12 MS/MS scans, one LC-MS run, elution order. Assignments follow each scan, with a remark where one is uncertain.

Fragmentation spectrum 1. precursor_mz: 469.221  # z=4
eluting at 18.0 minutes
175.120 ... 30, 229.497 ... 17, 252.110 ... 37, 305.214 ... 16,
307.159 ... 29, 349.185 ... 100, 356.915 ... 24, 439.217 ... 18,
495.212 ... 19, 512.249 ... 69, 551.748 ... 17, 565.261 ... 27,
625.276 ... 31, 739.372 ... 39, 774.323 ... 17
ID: FNHELNENHNIYSSR (90%)
Marked peaks:
mz,ion
349.185,y3
512.249,y4
739.372,y6
252.110,internal NH
625.276,b10++
175.120,y1
551.748,y9-NH3++

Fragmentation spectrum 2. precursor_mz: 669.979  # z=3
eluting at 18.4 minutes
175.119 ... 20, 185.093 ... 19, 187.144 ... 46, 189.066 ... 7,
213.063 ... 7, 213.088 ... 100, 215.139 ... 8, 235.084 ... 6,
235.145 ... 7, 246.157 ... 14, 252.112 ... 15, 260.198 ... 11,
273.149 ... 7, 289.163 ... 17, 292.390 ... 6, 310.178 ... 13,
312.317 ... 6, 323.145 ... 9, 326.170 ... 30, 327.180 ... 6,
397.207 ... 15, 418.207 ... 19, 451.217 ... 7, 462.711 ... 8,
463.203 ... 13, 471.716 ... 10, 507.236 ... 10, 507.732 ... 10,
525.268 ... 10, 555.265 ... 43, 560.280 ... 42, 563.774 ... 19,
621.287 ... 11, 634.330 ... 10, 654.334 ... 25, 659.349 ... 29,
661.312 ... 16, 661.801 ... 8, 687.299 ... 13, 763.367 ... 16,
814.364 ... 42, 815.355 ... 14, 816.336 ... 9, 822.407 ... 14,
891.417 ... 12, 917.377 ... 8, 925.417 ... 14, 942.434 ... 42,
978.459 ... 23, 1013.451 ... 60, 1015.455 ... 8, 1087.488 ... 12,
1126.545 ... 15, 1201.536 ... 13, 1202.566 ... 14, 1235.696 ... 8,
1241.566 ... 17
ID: TIKEEGNEESQENMELK (90%)
Marked peaks:
mz,ion
1013.451,b9-NH3
187.144,a2
978.459,y8
763.367,y6
891.417,y7
260.198,y2
634.330,y5
215.139,b2
451.217,b8++

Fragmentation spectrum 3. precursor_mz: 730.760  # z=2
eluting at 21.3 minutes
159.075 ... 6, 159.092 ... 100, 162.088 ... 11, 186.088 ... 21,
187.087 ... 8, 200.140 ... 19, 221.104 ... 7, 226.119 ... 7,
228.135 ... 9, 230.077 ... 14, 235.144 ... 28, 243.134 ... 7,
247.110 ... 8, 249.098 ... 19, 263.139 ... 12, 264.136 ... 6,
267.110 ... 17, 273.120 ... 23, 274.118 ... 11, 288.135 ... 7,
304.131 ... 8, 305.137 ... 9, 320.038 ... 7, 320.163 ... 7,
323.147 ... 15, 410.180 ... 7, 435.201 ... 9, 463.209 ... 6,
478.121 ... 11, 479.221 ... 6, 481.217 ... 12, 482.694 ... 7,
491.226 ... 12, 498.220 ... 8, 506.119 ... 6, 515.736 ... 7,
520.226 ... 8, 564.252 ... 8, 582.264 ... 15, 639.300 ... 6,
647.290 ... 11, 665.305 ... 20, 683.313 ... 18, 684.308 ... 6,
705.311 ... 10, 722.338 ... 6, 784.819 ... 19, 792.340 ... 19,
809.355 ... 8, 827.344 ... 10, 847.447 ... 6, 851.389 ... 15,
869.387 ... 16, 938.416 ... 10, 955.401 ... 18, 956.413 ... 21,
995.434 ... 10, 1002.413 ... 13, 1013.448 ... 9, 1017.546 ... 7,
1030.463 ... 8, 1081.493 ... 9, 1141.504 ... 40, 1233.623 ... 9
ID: not identified

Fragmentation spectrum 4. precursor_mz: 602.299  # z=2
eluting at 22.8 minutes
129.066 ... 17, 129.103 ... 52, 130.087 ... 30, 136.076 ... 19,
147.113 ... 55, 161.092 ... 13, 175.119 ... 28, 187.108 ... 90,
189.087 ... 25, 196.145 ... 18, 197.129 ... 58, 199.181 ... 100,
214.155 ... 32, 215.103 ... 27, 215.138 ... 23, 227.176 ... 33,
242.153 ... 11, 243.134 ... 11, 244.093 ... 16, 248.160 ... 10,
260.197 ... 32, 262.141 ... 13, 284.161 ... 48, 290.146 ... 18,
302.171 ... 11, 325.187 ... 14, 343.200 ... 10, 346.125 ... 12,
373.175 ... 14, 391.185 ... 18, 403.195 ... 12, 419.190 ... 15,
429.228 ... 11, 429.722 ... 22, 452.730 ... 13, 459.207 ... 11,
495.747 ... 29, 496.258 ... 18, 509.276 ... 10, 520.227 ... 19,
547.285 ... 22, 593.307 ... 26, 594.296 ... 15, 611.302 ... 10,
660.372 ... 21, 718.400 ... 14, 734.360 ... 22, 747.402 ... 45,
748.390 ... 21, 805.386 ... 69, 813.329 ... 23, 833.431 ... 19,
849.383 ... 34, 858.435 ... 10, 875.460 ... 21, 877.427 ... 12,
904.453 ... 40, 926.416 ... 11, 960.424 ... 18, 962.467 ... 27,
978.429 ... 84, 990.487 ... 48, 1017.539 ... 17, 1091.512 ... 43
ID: not identified

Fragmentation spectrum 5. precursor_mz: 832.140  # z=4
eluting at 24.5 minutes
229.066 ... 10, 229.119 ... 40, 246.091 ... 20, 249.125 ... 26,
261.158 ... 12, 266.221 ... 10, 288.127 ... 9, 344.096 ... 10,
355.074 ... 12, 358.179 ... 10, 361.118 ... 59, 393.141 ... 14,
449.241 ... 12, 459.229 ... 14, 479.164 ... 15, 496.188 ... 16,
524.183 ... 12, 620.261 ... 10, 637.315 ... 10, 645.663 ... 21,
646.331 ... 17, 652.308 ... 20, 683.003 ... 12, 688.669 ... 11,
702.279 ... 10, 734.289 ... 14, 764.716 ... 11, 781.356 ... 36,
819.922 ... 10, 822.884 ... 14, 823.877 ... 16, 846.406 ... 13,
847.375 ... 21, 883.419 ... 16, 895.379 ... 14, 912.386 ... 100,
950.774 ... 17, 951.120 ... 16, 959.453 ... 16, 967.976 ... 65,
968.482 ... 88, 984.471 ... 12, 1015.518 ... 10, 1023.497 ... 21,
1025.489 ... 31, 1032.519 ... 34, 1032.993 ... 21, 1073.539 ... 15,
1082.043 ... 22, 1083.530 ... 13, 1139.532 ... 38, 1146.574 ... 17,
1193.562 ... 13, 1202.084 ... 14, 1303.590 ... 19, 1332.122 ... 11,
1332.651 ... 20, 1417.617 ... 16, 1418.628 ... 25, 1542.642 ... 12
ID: EVFTGEENQEVEPSIKEEYIKDENNNNK (90%)
Marked peaks:
mz,ion
968.482,y16++ isotope
967.976,y16++
229.119,b2
1032.519,y17++
1082.043,y18++
1023.497,y17-H2O++
645.663,y16+++
847.375,y7
1146.574,y19++
959.453,y16-NH3++
1073.539,y18-NH3++
459.229,b4-H2O
1202.084,y20-NH3++
261.158,y2
984.471,b25+++
1332.122,y22++
688.669,y17+++
764.716,y19+++
358.179,b3-H2O

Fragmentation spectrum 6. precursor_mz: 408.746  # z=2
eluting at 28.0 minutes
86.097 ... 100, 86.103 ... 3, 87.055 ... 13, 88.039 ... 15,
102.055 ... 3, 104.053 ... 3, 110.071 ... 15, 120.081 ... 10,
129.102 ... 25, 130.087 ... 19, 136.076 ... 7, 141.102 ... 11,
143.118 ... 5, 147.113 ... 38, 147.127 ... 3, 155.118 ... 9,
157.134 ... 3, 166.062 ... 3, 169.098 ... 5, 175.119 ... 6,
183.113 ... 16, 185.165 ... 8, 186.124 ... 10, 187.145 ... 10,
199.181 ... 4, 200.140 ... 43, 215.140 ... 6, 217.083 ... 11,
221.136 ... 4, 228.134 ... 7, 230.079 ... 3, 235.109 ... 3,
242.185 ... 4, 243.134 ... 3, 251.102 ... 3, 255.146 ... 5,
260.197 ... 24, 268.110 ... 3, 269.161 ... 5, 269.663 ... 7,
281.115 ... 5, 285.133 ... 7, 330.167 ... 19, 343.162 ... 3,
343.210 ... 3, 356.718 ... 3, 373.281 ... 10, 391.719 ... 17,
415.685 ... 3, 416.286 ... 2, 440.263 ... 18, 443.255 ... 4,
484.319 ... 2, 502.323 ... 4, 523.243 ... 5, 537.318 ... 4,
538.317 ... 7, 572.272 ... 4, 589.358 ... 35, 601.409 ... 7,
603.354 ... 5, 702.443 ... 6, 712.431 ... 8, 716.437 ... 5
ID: NLSELLK (45%); or NISEILK (45%)
These differ only by I and L, which have the same mass.
Marked peaks for the first candidate:
mz,ion
86.097,imm. L/I
200.140,a2
147.113,y1
589.358,y5
129.102,y1-H2O
260.197,y2
330.167,internal LSE
130.087,y1-NH3
87.055,a1
217.083,internal SE
373.281,y3
228.134,b2
215.140,internal EL-CO
702.443,y6
502.323,y4
242.185,y2-H2O
243.134,internal EL
102.055,imm. E
343.210,y6-NH3++
484.319,y4-H2O

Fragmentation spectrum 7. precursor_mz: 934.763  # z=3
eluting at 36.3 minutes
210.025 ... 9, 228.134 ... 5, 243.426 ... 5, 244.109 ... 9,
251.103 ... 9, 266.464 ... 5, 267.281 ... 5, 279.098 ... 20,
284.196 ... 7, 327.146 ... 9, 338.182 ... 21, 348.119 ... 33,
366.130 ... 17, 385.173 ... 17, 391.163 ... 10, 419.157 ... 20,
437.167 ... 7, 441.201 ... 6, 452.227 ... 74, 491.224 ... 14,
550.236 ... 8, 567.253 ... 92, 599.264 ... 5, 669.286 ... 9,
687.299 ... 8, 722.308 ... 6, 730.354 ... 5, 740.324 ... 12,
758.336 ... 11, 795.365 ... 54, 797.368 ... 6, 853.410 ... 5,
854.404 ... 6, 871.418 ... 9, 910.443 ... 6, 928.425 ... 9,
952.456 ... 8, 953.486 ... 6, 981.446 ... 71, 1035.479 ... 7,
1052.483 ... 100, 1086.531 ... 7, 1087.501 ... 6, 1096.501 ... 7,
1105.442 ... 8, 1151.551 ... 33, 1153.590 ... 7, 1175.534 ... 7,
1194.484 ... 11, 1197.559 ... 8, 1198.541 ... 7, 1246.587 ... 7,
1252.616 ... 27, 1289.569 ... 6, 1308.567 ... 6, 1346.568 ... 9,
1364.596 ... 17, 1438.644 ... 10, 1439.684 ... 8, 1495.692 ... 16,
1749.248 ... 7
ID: not identified

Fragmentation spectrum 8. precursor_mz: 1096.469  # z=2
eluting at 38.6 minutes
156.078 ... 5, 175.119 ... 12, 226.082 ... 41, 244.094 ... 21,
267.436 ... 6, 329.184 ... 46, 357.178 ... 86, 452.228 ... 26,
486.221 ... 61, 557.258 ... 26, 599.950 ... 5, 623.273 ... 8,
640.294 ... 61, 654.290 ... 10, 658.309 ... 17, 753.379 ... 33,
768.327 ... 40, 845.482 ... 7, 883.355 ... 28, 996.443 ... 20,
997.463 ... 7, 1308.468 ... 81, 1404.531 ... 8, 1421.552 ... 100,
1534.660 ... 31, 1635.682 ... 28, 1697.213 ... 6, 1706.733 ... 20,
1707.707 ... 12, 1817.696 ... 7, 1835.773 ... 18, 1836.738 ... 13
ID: no peptide assigned

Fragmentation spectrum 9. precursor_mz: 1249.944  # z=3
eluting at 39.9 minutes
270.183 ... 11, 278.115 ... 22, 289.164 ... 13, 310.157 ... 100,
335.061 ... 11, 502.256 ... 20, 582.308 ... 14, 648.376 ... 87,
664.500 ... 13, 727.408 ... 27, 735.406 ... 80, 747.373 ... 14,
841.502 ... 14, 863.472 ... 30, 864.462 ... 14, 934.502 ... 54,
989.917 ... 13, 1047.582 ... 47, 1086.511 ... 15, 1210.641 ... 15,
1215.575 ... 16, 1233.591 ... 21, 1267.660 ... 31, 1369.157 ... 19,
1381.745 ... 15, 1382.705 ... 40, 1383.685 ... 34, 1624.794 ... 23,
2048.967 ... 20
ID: unidentified

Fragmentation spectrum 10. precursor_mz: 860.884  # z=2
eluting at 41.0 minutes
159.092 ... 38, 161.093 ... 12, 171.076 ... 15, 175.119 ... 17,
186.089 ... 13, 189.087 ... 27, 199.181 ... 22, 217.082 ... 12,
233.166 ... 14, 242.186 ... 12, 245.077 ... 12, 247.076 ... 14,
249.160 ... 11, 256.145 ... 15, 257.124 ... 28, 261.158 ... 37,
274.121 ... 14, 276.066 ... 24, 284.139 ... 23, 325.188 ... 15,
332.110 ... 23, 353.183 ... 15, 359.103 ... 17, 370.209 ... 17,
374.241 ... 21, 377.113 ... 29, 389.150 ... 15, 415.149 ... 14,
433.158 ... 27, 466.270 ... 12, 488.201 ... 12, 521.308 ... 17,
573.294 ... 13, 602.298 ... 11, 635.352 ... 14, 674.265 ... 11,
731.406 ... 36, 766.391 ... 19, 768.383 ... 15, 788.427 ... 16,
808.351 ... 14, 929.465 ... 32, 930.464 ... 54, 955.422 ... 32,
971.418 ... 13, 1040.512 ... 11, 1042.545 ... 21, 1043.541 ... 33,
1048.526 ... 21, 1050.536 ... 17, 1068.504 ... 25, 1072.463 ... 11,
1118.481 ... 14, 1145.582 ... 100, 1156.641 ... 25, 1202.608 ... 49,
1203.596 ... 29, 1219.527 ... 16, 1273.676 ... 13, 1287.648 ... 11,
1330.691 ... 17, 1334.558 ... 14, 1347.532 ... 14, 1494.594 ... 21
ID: unknown
Part of the spectrum fits: TSEDMLIYMNFLNK, charge 2, m/z 859.91; its peaks: b2 189.087, y2 261.158, y3 374.241, b4 433.158, y4 521.308, y5 635.352, y6 766.391, y8 1042.545

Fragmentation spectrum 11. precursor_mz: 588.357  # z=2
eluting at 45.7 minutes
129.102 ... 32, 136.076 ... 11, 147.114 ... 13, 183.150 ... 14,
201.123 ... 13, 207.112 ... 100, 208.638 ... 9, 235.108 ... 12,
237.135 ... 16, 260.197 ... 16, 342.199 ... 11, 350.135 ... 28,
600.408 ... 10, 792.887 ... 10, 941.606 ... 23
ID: SFDLLINILK (95%)
Marked peaks:
mz,ion
207.112,a2
129.102,y1-H2O
350.135,b3
941.606,y8
260.197,y2
147.114,y1
235.108,b2
600.408,y5

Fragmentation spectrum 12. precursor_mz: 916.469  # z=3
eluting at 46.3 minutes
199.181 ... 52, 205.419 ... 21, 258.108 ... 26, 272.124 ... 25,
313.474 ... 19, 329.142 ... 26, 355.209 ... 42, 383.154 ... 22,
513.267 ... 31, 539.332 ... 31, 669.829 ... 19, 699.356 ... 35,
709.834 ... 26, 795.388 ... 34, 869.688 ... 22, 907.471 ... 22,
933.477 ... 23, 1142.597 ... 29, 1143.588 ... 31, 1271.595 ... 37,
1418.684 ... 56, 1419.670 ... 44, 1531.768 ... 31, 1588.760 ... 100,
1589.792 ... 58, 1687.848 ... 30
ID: no confident match

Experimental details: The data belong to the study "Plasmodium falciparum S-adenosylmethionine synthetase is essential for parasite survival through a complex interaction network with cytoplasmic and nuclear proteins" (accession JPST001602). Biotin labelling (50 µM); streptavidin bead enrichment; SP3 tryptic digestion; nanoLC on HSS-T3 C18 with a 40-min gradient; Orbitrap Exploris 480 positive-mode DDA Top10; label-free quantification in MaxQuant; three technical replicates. Conditions of this sample: organism: Plasmodium falciparum; strain: NF54; extract: streptavidin pull-down of biotinylated proteins; method: nanoLC-MS/MS Orbitrap Exploris 480 DDA positive mode. Proteolysis was carried out with trypsin. Precursors were fragmented using HCD.